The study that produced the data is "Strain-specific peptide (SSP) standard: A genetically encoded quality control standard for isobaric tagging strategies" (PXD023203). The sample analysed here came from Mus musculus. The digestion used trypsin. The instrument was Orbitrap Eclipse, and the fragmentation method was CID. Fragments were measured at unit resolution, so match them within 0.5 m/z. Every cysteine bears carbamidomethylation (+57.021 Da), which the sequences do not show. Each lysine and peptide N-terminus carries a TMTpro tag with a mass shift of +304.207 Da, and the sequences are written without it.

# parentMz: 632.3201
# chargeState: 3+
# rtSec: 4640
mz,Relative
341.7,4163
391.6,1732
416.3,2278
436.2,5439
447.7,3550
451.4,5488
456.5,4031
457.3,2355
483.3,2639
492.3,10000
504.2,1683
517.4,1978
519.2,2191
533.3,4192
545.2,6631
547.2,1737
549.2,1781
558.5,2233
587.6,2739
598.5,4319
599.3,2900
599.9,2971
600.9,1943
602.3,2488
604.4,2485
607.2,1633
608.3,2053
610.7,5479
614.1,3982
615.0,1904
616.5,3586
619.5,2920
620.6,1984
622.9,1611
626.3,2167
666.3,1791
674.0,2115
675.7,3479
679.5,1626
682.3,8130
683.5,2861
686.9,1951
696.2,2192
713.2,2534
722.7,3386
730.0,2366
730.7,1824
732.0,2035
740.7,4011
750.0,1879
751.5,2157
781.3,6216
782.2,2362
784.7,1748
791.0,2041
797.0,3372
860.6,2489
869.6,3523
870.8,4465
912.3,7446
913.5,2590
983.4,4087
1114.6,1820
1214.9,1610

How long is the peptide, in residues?
It has 13 residues.

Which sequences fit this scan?
#1 MPYTDAMVHEIQR | 99%

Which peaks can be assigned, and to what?
492.3 y8^2+ or b6^2+, 682.3 y5, 912.3 y7 or b5, 545.2 y4, 781.3 y6, 436.2 b1, 533.3 b2, 341.7 y5^2+, 983.4 y8 or b6, 456.5 y7^2+, 740.7 b10^2+, 675.7 b9^2+, 797.0 b11^2+, 483.3 b6-H2O^2+ or y8-H2O^2+, 782.2 y6 13C, 696.2 b3, 626.3 precursor-H2O^3+, 730.7 y12^2+, 391.6 y6^2+, 607.2 b8^2+